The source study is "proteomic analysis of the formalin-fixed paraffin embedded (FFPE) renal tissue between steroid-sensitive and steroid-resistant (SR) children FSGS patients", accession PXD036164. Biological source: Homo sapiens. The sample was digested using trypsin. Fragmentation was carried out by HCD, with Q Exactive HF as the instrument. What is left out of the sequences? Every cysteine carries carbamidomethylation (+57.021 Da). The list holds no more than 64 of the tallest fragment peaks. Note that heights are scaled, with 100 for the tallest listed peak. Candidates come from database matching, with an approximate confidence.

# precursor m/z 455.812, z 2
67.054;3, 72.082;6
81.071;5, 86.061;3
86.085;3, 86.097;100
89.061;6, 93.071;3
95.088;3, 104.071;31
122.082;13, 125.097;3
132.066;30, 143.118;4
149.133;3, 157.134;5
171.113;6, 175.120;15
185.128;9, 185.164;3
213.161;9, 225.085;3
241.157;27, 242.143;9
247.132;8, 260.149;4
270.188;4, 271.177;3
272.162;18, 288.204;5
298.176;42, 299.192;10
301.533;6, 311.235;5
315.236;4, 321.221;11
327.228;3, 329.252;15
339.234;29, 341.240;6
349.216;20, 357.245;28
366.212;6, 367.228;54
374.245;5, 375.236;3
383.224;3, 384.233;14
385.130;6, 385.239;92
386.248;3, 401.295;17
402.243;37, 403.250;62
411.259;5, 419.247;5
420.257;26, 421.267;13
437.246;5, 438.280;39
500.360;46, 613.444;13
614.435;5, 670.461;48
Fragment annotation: {"immonium V": 72.082, "immonium L/I": 86.097, "y1": 175.120, "a2": 213.161, "b2": 241.157, "a3": 270.188, "y2-NH3": 271.177, "y2": 288.204, "b3": 298.176, "y6-NH3^2+": 327.228, "y3": 401.295, "b4": 411.259, "y4": 500.360, "y5": 613.444, "y6": 670.461}
Best candidate: [Formyl]-VLGLVLLR
P(correct): 85%
Not ruled out: none
Modified residues: formylation on the N-terminus | Molecular formula: C43H79N11O10 | Theoretical neutral mass: 909.6011 Da | Matched intensity: 33% | Bonds covered: 6 of 7 | Neutral mass: 909.609 Da